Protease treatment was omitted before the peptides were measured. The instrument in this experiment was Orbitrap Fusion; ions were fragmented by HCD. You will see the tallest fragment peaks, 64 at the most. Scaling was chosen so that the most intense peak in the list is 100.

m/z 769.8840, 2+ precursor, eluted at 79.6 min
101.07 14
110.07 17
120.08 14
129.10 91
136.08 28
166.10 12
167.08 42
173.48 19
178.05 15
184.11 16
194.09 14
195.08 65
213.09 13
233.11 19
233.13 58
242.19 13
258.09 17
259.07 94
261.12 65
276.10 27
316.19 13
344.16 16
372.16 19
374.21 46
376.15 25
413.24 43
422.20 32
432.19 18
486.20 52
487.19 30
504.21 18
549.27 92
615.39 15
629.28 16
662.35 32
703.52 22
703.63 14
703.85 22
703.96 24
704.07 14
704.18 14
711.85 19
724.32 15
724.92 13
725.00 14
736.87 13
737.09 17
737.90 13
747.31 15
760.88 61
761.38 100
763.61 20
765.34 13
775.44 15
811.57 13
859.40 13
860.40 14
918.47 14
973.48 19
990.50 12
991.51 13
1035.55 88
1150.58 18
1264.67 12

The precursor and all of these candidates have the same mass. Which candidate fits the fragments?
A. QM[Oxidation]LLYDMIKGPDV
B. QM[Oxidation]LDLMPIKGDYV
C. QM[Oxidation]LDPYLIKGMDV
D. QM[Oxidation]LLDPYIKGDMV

QM[Oxidation]LDPYLIKGMDV, choice C. Counting the matched b and y ions gives 3 for A, 4 for B, 9 for C and 5 for D.

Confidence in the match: 0.99
Peaks accounted for:
101.07	a1
136.08	Y immonium
213.09	int(DP)
233.11	y2
233.13	int(PY-CO)
242.19	int(IK)
258.09	b2-H2O
259.07	b2-NH3
261.12	int(PY)
276.10	b2
372.16	b3-NH3
374.21	int(PYL)
376.15	int(M[Oxidation]LD)
432.19	int(KGMD)
486.20	b4-H2O
487.19	b4-NH3
504.21	b4
549.27	y5
615.39	int(PYLIK)
662.35	y6
760.88	p-H2O(2+)
761.38	p-H2O(2+) 13C
775.44	y7
859.40	b7-H2O
860.40	b7-H2O 13C
990.50	b8
991.51	b8 13C
1035.55	y9
1150.58	y10